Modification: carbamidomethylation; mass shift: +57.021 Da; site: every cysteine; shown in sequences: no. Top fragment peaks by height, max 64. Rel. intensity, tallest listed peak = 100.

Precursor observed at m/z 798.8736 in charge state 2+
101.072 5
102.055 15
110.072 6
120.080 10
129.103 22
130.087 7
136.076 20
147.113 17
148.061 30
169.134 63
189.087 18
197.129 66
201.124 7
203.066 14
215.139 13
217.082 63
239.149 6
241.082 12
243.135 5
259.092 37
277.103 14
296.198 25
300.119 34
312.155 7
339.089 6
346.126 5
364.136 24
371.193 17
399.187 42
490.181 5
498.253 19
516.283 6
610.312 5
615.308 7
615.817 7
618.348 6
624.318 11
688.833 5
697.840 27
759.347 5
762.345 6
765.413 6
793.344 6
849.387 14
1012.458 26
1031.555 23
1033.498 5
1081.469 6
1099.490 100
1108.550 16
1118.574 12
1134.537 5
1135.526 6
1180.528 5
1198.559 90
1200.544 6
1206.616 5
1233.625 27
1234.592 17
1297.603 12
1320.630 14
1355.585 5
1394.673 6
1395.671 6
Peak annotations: 148.061 y(1) +E | 277.103 y(2) +E | 364.136 y(3) +S | 849.387 y(7) | 1012.458 y(8) +Y | 1099.490 y(9) +S | 1198.559 y(10) +V | 1297.603 y(11) +V | 1394.673 y(12) +P | 697.840 y(12)²⁺ | 203.066 b(2) +SD | 300.119 b(3) +P | 399.187 b(4) +V | 498.253 b(5) +V | 1033.498 b(9) | 1134.537 b(10) +T | 1233.625 b(11) +V | 1320.630 b(12) +S | 259.092 y(2)-H2O | 346.126 y(3)-H2O | 1081.469 y(9)-H2O | 1180.528 y(10)-H2O | 688.833 y(12)-H2O²⁺ | 371.193 a(4) | 169.134 internal-PV-CO | 189.087 internal-SE-CO | 197.129 internal-PV | 201.124 internal-TV | 217.082 internal-SE | 296.198 internal-PVV | 312.155 internal-DPV | 102.055 E immonium | 136.076 Y immonium | 1395.671 y(12) iso1
Interpretation: SDPVVSYRETVSEE - 0.99
Modified residues: none
Matched intensity: 76%
Source protein: Elongation factor 2 (EEF2, P13639)
Location: 573-586
Organism: Homo sapiens
Measured neutral mass: 1595.733 Da
Stretches of unproven order: S1-D2, R8-E9

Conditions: Sample origin: Homo sapiens. The sample: method: Q Exactive, LC-MS/MS. Fragmentation technique: HCD.